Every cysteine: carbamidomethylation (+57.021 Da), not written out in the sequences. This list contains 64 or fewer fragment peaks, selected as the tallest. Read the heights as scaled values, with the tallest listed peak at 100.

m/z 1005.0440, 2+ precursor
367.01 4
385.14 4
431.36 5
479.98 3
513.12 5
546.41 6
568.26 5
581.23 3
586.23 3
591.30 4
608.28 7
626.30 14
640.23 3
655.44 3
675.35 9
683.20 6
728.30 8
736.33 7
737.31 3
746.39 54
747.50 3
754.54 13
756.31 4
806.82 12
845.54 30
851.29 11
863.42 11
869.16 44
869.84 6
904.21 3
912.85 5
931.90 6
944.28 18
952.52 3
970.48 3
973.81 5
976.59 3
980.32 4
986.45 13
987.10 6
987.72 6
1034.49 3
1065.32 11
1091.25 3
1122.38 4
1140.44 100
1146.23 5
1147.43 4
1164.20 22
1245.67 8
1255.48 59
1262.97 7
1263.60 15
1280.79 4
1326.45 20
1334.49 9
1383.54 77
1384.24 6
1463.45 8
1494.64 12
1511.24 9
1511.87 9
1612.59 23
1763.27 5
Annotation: 675.35 -> y(6)+ | 746.39 -> y(7)+ | 845.54 -> y(8)+ | 944.28 -> y(9)+ | 1140.44 -> y(11)+ | 1255.48 -> y(12)+ | 1326.45 -> y(13)+ | 1383.54 -> y(14)+ | 1511.87 -> y(15)+ | 756.31 -> y(15)++ | 1612.59 -> y(16)+ | 806.82 -> y(16)++ | 863.42 -> y(17)++ | 912.85 -> y(18)++ | 626.30 -> b(6)+ | 683.20 -> b(7)+ | 754.54 -> b(8)+ | 869.16 -> b(9)+ | 1065.32 -> b(11)+ | 1164.20 -> b(12)+ | 1263.60 -> b(13)+ | 1334.49 -> b(14)+ | 1463.45 -> b(15)+ | 728.30 -> y(7)-H2O+ | 1122.38 -> y(11)-H2O+ | 1494.64 -> y(15)-NH3+ | 479.98 -> b(5)-H2O+ | 608.28 -> b(6)-H2O+ | 736.33 -> b(8)-H2O+ | 851.29 -> b(9)-H2O+ | 1245.67 -> b(13)-H2O+ | 747.50 -> y(7)+ iso1
Top candidate: IAVITQGADPVVVAEDGQVK
Confidence: confident
Modifications: none; Explained intensity: 81%; Bonds covered: 13 of 19; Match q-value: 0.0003; Residues whose order the peaks leave open: I1-A2, P10-V11, D16-K20

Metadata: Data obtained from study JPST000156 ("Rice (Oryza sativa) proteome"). Origin (species): Oryza sativa. Experimental condition: material: undifferentiated cultured cells; extract: tryptic digest; fraction: IEF fraction 1. The proteins underwent trypsin digestion. Instrument of acquisition: LTQ Orbitrap. MS2 resolution: low (0.5 m/z tolerance).